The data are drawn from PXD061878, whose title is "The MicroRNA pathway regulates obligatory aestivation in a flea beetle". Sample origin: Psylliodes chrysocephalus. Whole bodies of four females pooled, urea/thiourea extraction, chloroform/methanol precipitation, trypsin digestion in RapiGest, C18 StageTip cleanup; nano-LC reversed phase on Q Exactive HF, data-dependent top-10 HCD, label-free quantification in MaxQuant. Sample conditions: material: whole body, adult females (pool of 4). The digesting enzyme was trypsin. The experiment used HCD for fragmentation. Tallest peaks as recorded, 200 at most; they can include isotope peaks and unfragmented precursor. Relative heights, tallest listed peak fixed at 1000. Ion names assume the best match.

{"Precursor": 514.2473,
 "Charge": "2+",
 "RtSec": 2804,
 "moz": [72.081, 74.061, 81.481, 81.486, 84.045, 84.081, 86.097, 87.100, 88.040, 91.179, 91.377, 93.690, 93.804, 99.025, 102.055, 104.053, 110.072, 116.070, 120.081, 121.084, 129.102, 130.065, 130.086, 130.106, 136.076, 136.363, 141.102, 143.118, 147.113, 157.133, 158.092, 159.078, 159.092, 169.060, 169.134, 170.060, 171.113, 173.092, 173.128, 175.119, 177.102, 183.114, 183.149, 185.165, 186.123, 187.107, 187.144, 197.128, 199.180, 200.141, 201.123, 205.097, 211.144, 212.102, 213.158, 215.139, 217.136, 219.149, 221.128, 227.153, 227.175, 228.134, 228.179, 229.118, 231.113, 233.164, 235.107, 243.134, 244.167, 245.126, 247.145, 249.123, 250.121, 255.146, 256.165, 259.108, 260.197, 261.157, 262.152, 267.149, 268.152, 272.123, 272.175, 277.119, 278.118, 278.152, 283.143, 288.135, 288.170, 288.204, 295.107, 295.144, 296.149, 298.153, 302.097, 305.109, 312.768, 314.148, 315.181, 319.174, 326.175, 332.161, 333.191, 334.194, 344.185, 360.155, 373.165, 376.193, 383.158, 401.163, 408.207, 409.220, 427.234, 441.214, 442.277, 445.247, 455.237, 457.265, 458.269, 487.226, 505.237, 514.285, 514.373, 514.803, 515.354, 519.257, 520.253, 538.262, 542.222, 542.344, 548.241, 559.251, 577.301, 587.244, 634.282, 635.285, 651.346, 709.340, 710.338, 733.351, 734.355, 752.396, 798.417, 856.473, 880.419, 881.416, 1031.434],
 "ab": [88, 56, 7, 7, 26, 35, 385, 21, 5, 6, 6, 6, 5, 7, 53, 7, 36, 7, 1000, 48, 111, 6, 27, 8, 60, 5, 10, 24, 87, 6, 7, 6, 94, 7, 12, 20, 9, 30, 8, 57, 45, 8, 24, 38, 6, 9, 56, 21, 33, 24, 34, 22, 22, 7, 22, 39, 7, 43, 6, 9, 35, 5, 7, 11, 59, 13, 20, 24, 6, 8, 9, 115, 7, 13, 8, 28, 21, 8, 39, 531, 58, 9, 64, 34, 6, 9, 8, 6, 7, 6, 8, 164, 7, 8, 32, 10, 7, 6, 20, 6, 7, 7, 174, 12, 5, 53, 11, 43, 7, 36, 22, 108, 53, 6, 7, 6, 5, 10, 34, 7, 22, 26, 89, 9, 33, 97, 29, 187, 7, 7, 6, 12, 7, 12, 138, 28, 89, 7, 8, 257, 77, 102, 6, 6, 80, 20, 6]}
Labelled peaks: [(147.113, "y1 +K"), (333.191, "y2 +W"), (519.257, "y4 +GE"), (634.282, "y5 +D"), (733.351, "y6 +V"), (880.419, "y7 +F"), (295.144, "b2 +FF"), (129.102, "y1-H2O"), (130.086, "y1-NH3"), (315.181, "y2-H2O"), (267.149, "a2"), (219.149, "internal FV-CO"), (247.145, "internal FV"), (272.123, "internal VDG"), (302.097, "internal DGE"), (401.163, "internal VDGE"), (72.081, "Imm-V"), (84.045, "Imm-E-H2O"), (84.081, "Imm-K-NH3"), (88.040, "Imm-D"), (102.055, "Imm-E"), (120.081, "Imm-F"), (159.092, "Imm-W"), (121.084, "Imm-F isotope"), (130.106, "y1-H2O isotope"), (268.152, "a2 isotope"), (296.149, "b2 isotope"), (334.194, "y2 isotope"), (635.285, "y5 isotope"), (734.355, "y6 isotope"), (881.416, "y7 isotope")]
Ranked matches:
1) FFVDGEWK (0.99)
Chemical formula: C51H66N10O13 | Calculated mass: 1026.4811 Da | Cleavages seen: 6 of 7 | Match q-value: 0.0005 | Residues whose order the peaks leave open: G5-E6
Apparently also in the isolation window: EFTLEFSR [z=2] - y1 175.119, y2 262.152, b2 277.119, y3 409.220, y4 538.262, y5 651.346, y6 752.396